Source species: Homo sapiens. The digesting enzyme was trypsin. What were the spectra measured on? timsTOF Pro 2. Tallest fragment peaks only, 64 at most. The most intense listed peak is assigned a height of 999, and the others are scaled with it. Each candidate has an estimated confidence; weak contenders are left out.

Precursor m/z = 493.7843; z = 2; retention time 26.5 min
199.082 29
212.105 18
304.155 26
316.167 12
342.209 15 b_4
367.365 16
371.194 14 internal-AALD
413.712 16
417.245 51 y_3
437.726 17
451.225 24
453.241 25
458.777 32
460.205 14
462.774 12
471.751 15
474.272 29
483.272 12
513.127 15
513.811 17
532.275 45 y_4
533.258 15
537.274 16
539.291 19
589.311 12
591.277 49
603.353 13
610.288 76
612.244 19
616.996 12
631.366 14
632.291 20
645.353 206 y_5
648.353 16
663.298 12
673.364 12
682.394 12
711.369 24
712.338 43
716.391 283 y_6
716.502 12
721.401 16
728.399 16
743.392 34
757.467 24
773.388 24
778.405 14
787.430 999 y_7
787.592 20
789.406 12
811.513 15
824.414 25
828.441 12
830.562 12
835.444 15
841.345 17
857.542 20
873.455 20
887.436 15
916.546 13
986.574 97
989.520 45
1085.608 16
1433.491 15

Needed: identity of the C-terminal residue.
Residue: arginine (R).

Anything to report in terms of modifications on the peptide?
No modification to report.

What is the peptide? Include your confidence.
AKAALDLER
Confidence in the match: secure, 99%
Not ruled out: nothing close

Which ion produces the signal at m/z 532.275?
The ion y_4 gives the peak at m/z 532.275; it corresponds to the last 4 residues (DLER), charge 1+.

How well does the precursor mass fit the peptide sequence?
m/z calculated: 493.7851. Resulting error: -1.6 ppm.

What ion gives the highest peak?
m/z 787.430 is labelled y_7, which refers to the last 7 residues (AALDLER), charge 1+.

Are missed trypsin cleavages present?
1 skipped, after K2.